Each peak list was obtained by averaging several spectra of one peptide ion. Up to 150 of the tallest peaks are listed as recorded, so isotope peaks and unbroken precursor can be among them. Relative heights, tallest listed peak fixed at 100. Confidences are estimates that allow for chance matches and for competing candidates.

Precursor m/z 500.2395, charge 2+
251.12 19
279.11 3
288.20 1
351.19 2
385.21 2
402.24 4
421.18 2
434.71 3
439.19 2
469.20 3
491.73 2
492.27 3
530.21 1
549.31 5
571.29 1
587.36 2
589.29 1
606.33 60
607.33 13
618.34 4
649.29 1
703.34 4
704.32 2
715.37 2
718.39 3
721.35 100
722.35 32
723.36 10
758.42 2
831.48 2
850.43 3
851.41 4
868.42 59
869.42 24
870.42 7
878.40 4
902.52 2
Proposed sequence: MFDGFNLR
Certainty: 0.99
Elemental formula: C45H66N12O12S
Monoisotopic mass: 998.4644 Da
Matched intensity: 89%
Peak labels: 251.12 is a2+, 279.11 is b2+, 288.20 is y2+, 385.21 is y3-NH3+, 402.24 is y3+, 434.71 is y7++, 491.73 is precursor-NH3++, 549.31 is y4+, 589.29 is y5-NH3+, 606.33 is y5+, 607.33 is y5+ isotope, 703.34 is y6-H2O+, 704.32 is y6-NH3+, 721.35 is y6+, 722.35 is y6+ isotope, 723.36 is y6+ 2nd isotope, 868.42 is y7+, 869.42 is y7+ isotope, 870.42 is y7+ 2nd isotope

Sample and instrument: Sample origin: Zea mays. Precursor fragmentation: CID.